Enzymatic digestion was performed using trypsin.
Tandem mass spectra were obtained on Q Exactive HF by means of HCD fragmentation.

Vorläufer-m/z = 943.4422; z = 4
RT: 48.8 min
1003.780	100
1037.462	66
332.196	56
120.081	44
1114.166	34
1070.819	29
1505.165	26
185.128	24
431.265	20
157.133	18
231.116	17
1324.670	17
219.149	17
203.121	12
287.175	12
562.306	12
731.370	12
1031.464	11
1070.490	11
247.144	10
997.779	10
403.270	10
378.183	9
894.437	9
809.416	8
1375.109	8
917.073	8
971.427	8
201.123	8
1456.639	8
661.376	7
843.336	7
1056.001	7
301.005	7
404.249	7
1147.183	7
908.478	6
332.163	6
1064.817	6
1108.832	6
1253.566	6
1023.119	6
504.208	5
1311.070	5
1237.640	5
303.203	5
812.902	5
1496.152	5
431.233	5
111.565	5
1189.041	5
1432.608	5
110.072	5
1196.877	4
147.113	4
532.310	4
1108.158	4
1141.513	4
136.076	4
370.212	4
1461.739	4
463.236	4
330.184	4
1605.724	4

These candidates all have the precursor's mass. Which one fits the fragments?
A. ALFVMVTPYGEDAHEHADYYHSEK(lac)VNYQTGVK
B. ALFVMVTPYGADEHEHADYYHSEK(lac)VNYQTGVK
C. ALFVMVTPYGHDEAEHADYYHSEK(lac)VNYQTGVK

The peptide is ALFVMVTPYGADEHEHADYYHSEK(lac)VNYQTGVK (B).

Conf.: probable, 90%
Ion assignments:
1003.780: y25+++
1037.462: y26+++
332.196: b3
120.081: immonium F
1114.166: y28+++
1070.819: y27+++ iso1
1505.165: y25++
185.128: b2
431.265: b4
157.133: a2
231.116: internal-VM
1324.670: y11
219.149: internal-FV-CO
203.121: internal-VM-CO
562.306: b5
731.370: y12++
1070.490: y27+++
247.144: internal-FV
403.270: a4
378.183: internal-FVM
894.437: y14++
809.416: y7
1375.109: y23++
917.073: y23+++
971.427: y24+++
201.123: internal-VT
1456.639: y24++
661.376: b6
1056.001: y17++
404.249: y4
1147.183: y29+++
908.478: y8
332.163: internal-MVT
1253.566: y20++
504.208: internal-PYGAD
1311.070: y21++
1237.640: y10
303.203: y3
812.902: y13++
1496.152: y25-H2O++
431.233: internal-VMVT
1189.041: y19++
110.072: immonium H
147.113: y1
532.310: y5
136.076: immonium Y
1461.739: y12
330.184: internal-VMV